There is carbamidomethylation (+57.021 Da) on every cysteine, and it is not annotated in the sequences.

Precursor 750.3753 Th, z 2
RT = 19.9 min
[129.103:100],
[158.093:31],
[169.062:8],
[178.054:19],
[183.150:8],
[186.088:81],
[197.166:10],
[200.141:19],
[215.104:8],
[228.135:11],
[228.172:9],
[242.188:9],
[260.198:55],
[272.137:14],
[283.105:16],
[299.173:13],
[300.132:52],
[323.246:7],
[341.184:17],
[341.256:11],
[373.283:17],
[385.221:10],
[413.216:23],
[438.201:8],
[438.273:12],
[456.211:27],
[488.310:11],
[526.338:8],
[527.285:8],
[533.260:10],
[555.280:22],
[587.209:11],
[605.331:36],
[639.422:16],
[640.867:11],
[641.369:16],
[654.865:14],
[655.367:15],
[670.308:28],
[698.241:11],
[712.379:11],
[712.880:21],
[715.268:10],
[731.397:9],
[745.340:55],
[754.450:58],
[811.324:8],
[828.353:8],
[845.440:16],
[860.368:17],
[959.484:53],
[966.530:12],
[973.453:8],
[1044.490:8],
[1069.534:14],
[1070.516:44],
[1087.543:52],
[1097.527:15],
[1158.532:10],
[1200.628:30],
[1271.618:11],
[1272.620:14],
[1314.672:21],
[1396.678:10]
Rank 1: NANIQNNNEDIKL (prob. 99%)
PTMs: none
Elemental formula: C61H102N20O24
Monoisotopic mass: 1498.7376 Da
Precursor error: -1.0 ppm
Intensity explained: 46%
Bond coverage: 9 of 12
Protein: Galactose-1-phosphate uridylyltransferase (KsCSTR_36080, A0A6G7GUU8)
Residues: 331-343
Protein's organism: Kuenenia stuttgartiensis
Precursor neutral mass: 1498.736 Da
Interpreted peaks:
* 260.198 = y2+
* 373.283 = y3+
* 488.310 = y4+
* 731.397 = y6+
* 845.440 = y7+
* 959.484 = y8+
* 1087.543 = y9+
* 1200.628 = y10+
* 1314.672 = y11+
* 186.088 = b2+
* 300.132 = b3+
* 413.216 = b4+
* 242.188 = y2-H2O+
* 1069.534 = y9-H2O+
* 1070.516 = y9-NH3+
* 169.062 = b2-NH3+
* 283.105 = b3-NH3+
* 158.093 = a2+
* 272.137 = a3+
* 385.221 = a4+
* 200.141 = int(NI-CO)
* 228.135 = int(NI)
* 299.173 = int(ANI)

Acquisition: Source species: Candidatus Kuenenia stuttgartensis. French press lysis, SEC (Superdex 200, 100 mM ammonium bicarbonate), GAPDH internal standard, DTT/IAA, trypsin digestion, C18 desalting, nano-LC-MS/MS on Orbitrap Fusion, 60 min gradient. Conditions of this sample: run type: fraction series; strain: CSTR1; material: cell extract; extract: size exclusion fraction F17 (0.5 mL); fraction: F17. The peptides result from digestion with trypsin. Instrument = Orbitrap Fusion; fragmentation = HCD.